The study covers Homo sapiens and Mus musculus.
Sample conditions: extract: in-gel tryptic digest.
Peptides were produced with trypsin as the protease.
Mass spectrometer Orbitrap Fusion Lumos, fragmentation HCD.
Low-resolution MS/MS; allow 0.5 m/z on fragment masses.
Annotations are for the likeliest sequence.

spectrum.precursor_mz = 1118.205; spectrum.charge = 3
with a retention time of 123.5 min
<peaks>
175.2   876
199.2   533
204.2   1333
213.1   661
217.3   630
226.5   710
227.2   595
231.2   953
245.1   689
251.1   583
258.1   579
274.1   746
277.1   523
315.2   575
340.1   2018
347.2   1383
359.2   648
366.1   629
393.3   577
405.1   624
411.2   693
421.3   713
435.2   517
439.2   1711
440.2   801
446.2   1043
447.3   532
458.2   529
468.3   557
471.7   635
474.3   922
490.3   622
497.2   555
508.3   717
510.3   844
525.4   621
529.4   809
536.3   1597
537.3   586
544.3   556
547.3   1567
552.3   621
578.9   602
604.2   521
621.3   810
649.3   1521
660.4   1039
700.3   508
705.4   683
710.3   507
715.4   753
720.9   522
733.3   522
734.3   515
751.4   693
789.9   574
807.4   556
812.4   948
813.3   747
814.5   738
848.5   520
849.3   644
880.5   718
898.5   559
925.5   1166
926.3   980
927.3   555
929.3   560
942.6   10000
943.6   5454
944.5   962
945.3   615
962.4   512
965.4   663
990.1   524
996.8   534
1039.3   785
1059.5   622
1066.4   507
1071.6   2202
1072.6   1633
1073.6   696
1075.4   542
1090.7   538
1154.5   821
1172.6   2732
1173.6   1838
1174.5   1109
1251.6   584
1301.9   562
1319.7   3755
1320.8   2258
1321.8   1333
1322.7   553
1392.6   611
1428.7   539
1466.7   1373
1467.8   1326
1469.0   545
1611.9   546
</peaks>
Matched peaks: 175.2 y1 +R, 347.2 y3 +TA, 446.2 y4 +V, 547.3 y5 +T, 274.1 y5++, 660.4 y6 +L, 942.6 y9 +PNA, 1071.6 y10 +E, 1172.6 y11 +T, 1319.7 y12 +F, 1466.7 y13 +F, 366.1 b3 +DYS, 536.3 b5 +GL, 649.3 b6 +L, 812.4 b7 +Y, 925.5 b8 +L, 1154.5 b10 +ND, 529.4 y5-H2O, 405.1 b4-H2O, 1251.6 b11-H2O, 251.1 a2, 621.3 a6, 537.3 b5 isotope, 943.6 y9 isotope, 1072.6 y10 isotope, 1173.6 y11 isotope, 1320.8 y12 isotope, 1467.8 y13 isotope
Likeliest peptide: DYSGLLYLNDDFQGGDLFFTEPNALTVTAR
Confidence: high
Also possible: -
Modified residues: none
Molecular formula: C152H222N36O50
Calculated monoisotopic mass: 3351.5936 Da
Intensity explained: 50%
Organism: Homo sapiens
Neutral mass: 3351.593 Da